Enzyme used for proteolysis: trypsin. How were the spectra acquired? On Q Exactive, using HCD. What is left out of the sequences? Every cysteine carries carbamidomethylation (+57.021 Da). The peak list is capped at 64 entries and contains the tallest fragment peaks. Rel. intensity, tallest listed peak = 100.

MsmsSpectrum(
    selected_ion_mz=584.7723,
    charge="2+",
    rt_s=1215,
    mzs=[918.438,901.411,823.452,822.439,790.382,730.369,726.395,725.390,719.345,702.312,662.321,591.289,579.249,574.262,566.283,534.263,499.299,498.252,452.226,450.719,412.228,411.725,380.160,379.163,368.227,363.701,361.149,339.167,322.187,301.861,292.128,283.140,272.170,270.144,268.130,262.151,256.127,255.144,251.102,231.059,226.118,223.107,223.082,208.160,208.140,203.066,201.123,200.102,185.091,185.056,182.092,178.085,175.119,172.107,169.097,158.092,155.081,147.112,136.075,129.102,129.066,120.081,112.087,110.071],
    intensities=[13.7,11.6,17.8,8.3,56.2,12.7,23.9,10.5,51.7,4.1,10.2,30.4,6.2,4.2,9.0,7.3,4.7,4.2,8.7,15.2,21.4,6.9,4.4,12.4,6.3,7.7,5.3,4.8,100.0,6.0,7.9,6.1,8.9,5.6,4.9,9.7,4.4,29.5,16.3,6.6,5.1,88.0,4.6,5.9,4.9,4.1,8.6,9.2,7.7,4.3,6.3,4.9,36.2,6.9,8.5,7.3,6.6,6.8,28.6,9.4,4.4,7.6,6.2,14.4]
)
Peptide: SYQAGAGPDFR
Certainty: high, 99%
PTMs: none; Elemental formula: C51H73N15O17; Precursor mass error: -0.7 ppm; Intensity explained: 63%; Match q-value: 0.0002; Precursor neutral mass: 1167.530 Da; Stretches of unproven order: S1-Y2, P8-D9
Peak assignments: 322.187: y2, 223.107: a2, 790.382: y8, 719.345: y7, 175.119: y1, 591.289: y5, 136.075: immonium Y, 251.102: b2, 450.719: y9-H2O++, 918.438: y9, 379.163: b3, 901.411: y9-NH3, 662.321: y6, 200.102: int. QA, 292.128: int. YQ, 120.081: immonium F, 158.092: y1-NH3, 534.263: y4, 172.107: int. QA-CO, 155.081: int. GP, 112.087: immonium R-NH3, 283.140: int. GAGP, 361.149: b3-H2O, 226.118: int. AGP, 129.066: int. AG, 574.262: y5-NH3, 702.312: y7-NH3